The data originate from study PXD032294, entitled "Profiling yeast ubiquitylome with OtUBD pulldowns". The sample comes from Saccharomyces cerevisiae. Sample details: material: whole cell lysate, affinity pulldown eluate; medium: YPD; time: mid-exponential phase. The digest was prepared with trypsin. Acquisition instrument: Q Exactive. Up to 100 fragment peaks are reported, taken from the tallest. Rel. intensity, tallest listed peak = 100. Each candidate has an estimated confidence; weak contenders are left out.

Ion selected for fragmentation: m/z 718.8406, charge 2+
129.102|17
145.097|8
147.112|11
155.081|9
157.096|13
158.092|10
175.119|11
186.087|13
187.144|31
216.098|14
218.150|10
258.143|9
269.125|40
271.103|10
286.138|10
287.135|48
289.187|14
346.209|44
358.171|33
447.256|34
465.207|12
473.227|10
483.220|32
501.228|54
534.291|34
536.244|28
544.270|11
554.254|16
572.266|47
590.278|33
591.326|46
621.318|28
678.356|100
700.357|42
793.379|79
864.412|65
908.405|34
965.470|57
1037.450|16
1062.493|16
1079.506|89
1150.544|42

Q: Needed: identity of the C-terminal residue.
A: Arginine [R].

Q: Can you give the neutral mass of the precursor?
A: Using (m/z − 1.00728) × 2, the mass is 1435.667 Da.

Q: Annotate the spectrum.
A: y1 at 175.119 | y5 at 591.326 | y6 at 678.356 | y7 at 793.379 | y8 at 864.412 | y9 at 965.470 | y10 at 1079.506 | y11 at 1150.544 | b3 at 287.135 | b4 at 358.171 | y1-NH3 at 158.092 | y10-NH3 at 1062.493 | b2-H2O at 155.081 | b3-H2O at 269.125 | a2 at 145.097 | internal NA at 186.087 | internal TN at 216.098

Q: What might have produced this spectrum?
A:
1. ATNANTADSPFTAR (high, 99%)

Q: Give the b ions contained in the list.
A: b3 and b4.

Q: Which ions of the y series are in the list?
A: y1, y5, y6, y7, y8, y9, y10 and y11.